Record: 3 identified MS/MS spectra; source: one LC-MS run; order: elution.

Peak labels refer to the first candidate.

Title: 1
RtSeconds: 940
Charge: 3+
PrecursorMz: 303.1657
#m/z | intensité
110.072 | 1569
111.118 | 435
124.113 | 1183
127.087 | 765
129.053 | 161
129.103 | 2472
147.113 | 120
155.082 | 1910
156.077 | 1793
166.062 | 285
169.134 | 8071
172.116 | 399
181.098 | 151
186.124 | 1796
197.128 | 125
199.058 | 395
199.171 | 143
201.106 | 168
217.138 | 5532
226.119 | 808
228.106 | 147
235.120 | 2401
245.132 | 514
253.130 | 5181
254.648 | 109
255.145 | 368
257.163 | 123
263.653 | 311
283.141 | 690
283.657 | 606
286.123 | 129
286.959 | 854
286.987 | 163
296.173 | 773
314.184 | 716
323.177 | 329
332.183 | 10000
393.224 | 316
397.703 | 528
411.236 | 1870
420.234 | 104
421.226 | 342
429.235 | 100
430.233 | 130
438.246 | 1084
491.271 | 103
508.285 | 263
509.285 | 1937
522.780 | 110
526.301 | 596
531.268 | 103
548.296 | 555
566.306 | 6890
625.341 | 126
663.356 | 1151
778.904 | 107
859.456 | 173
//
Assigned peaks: imm(H) (110.07), PG-CO internal (127.09), PG internal (155.08), y1 (156.08), GK internal (186.12), a2 (217.14), PGA internal (226.12), y2-H2O (235.12), b2 (245.13), y2 (253.13), y5(2+) (255.15), AGK internal (257.16), PGAG internal (283.14), y6(2+) (283.66), MPG internal (286.12), GAGK internal (314.18), y7(2+) (332.18), y8(2+) (397.70), PGAGK internal (411.24), y4-H2O (420.23), y4 (438.25), y5 (509.29), y6 (566.31), y7 (663.36)
Best hit: IMPGAGKPH
How sure: very strong, 99%
Modifications: none; Calculated monoisotopic mass: 906.4746 Da; Observed mass: 906.475 Da; Order not fixed by the main ion series: G6-K7

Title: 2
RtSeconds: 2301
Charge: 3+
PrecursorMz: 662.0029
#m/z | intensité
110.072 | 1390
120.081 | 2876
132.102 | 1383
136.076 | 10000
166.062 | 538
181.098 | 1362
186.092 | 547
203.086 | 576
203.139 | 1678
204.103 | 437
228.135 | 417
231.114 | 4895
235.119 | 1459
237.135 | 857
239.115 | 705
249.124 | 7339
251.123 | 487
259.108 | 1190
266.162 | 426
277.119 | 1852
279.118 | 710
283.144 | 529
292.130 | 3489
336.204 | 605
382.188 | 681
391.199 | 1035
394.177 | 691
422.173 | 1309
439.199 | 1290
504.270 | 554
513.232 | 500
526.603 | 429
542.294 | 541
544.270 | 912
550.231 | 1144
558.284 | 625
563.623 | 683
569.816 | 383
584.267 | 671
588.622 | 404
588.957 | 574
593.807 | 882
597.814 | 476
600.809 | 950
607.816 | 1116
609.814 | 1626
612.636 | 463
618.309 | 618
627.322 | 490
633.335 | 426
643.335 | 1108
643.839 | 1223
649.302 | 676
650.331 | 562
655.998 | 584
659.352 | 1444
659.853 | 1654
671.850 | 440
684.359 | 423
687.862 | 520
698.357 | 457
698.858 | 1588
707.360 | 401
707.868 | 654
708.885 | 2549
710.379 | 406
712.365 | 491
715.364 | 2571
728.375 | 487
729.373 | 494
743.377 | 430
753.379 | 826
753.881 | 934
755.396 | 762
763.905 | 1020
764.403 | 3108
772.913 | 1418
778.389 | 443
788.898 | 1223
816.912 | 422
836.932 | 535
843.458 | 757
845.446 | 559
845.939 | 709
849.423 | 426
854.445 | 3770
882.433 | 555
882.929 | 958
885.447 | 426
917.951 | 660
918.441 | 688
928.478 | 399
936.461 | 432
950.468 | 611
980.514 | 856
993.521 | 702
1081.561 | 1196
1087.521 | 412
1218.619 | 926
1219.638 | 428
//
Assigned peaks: imm(H) (110.07), imm(F) (120.08), y1 (132.10), imm(Y) (136.08), MA internal (203.09), y2 (203.14), QV internal (228.14), PH internal (235.12), VH internal (237.14), HT internal (239.12), a2 (249.12), FM-CO internal (251.12), b2-H2O (259.11), HK internal (266.16), b2 (277.12), FM internal (279.12), YQ internal (292.13), VVH internal (336.20), PHF internal (382.19), YQV internal (391.20), b3-H2O (422.17), FYQ internal (439.20), HTHK internal (504.27), PHFM internal (513.23), b4-H2O (550.23), PHFMA internal (584.27), y10-H2O(2+) (600.81), y10(2+) (609.81), y5 (618.31), b5-H2O (649.30), precursor-H2O(3+) (656.00), y11(2+) (659.35), y11(2+)+i (659.85), y12(2+) (708.89), y6 (715.36), b12-H2O(2+) (743.38), y13-H2O(2+) (763.91), y13-NH3(2+) (764.40), y13(2+) (772.91), b13-H2O(2+) (816.91), y7 (843.46), y14-H2O(2+) (845.45), y14-NH3(2+) (845.94), y14(2+) (854.45), b14-H2O(2+) (882.43), b14-NH3(2+) (882.93), b15-H2O(2+) (917.95), b15-NH3(2+) (918.44), y8 (980.51), y9 (1081.56), y10 (1218.62)
Best hit: EFYQVVHTHKPHFMAL
How sure: very strong, 99%
Modifications: none; Calculated monoisotopic mass: 1982.9825 Da; Observed mass: 1982.987 Da; Order not fixed by the main ion series: E1-F2, H12-M14

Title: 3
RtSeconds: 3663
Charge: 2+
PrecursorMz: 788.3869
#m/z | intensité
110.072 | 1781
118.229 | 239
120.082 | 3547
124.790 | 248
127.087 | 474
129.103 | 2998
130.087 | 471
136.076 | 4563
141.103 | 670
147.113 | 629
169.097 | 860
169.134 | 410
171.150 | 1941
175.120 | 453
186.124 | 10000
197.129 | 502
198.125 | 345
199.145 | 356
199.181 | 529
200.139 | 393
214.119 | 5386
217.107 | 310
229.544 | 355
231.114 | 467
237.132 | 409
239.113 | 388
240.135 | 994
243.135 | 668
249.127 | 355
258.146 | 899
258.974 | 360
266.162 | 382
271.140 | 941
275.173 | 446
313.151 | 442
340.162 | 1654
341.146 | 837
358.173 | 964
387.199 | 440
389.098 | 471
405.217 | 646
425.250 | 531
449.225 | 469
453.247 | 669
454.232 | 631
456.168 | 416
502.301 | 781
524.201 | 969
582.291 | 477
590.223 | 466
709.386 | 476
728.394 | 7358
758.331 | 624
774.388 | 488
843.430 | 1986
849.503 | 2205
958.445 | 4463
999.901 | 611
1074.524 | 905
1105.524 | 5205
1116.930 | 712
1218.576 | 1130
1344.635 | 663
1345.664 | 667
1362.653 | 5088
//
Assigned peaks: imm(F) (120.08), y1-H2O (129.10), y1-NH3 (130.09), y1 (147.11), a2 (186.12), b2 (214.12), y2-NH3 (258.15), b3 (271.14), y2 (275.17), b4-H2O (340.16), b4-NH3 (341.15), b4 (358.17), GSLF internal (405.22), b5-H2O (453.25), b5-NH3 (454.23), y4 (502.30), PENLQ internal (582.29), y6 (728.39), y7 (843.43), y8 (958.45), y9 (1105.52), y12-H2O (1344.64), y12 (1362.65)
Best hit: NVGSLFDDPENLQK
How sure: very strong, 99%
Modifications: none; Calculated monoisotopic mass: 1574.7577 Da; Observed mass: 1574.759 Da; Order not fixed by the main ion series: N1-V2, P9-E10, N11-L12

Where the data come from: The sample is from Homo sapiens. The fragmentation method was HCD.